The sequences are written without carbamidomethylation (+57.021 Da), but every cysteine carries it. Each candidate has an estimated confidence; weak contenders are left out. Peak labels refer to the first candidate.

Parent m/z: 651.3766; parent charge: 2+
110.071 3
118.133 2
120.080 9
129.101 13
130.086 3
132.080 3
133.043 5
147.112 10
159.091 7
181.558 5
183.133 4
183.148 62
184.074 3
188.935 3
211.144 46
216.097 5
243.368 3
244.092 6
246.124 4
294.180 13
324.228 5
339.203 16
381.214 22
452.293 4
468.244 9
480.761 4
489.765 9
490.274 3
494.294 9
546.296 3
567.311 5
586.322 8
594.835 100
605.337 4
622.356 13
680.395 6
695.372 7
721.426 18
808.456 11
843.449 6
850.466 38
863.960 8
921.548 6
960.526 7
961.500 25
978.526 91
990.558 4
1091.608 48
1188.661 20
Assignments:
120.080,imm F
129.101,y1-H2O
130.086,y1-NH3
147.112,y1
183.148,a2
211.144,b2
294.180,y2
324.228,b3
339.203,int PIQ
381.214,y3
468.244,int PIQE
480.761,y8-H2O++
489.765,y8++
494.294,y4
567.311,int PIQEV
586.322,y10-NH3++
594.835,y10++
622.356,y5
680.395,b6
695.372,int PIQEVQ
721.426,y6
808.456,b7
850.466,y7
921.548,b8
960.526,y8-H2O
961.500,y8-NH3
978.526,y8
990.558,b9-H2O
1091.608,y9
1188.661,y10
Candidate: IPIQEVQISFK [very strong, 99%]
Formula: C61H100N14O17
Calculated mass: 1300.7391 Da
Error: -0.3 ppm
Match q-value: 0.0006
Measured neutral mass: 1300.739 Da
Stretches of unproven order: none

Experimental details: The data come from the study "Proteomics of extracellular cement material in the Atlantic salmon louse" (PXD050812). The biological material was derived from Lepeophtheirus salmonis. Protein cleavage by trypsin. The peptide ions were fragmented by HCD; the mass spectrometer was Orbitrap Eclipse.